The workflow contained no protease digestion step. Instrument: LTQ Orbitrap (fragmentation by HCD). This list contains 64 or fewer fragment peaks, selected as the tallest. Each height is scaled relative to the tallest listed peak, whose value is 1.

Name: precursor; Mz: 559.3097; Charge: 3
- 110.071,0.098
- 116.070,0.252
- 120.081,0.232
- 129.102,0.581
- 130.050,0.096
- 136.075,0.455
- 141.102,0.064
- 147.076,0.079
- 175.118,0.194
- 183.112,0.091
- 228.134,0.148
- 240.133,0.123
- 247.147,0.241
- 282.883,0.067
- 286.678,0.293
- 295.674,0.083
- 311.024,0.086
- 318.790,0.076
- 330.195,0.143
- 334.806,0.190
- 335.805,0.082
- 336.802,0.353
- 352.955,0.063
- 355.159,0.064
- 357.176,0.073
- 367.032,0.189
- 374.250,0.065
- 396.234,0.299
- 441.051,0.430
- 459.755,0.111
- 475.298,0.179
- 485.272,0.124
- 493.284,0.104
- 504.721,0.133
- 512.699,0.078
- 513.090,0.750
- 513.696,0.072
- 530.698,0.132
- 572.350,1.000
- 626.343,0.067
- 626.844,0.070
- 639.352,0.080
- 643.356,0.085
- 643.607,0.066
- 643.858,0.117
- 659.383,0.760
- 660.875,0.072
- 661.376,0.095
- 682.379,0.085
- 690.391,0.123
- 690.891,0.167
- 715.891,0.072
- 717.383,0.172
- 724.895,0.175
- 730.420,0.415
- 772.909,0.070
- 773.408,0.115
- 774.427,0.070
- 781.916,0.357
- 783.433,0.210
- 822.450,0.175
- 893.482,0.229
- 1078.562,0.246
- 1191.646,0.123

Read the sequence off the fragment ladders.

The 3+ precursor at m/z 559.3097 corresponds to a neutral mass of 1674.907 Da.

For the y series, read from the C-terminus and start from water plus a proton (19.018):
y1 175.118: +156.100 = R
y3 374.250: +199.132 = a gap consistent with A + K
y4 475.298: +101.048 = T
y5 572.350: +97.052 = P
y6 659.383: +87.033 = S
y7 730.420: +71.037 = A
y8 893.482: +163.062 = Y
y10 1078.562: +185.080 = a gap consistent with A + N, or G + Q
y11 1191.646: +113.084 = L/I
Step from the final y ion to the whole peptide (MH+): 484.27 = a gap of unknown composition

Stepping through the b ions from the N-terminus, beginning from a proton (1.007):
b2 228.134: +227.127 = a gap consistent with A + R, or L/I + N, or Q + V
b3 357.176: +129.042 = E
b4 485.272: +128.096 = K
b? 783.433: +298.161 = a gap of unknown composition

Together the steps give <227.127>EKL<185.080>YASPT<199.132>R, with each open stretch written as its mass. Each L may be isoleucine.

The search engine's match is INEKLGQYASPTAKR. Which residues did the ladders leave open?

IN accounts for the 227.127 gap (calc. 227.127).
GQ accounts for the 185.080 gap (calc. 185.080).
AK accounts for the 199.132 gap (calc. 199.132).
The whole peptide comes to 1674.905 Da, against 1674.907 measured.

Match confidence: 99%
Fragment annotation: imm(Y) at 136.075; y1 at 175.118; b2 at 228.134; y5²⁺ at 286.678; y6²⁺ at 330.195; b3 at 357.176; y3 at 374.250; y4 at 475.298; b4 at 485.272; y5 at 572.350; y6 at 659.383; y13-H2O²⁺ at 715.891; y13²⁺ at 724.895; y7 at 730.420; y14-H2O²⁺ at 772.909; y14-NH3²⁺ at 773.408; y14²⁺ at 781.916; b7 at 783.433; y8 at 893.482; y10 at 1078.562; y11 at 1191.646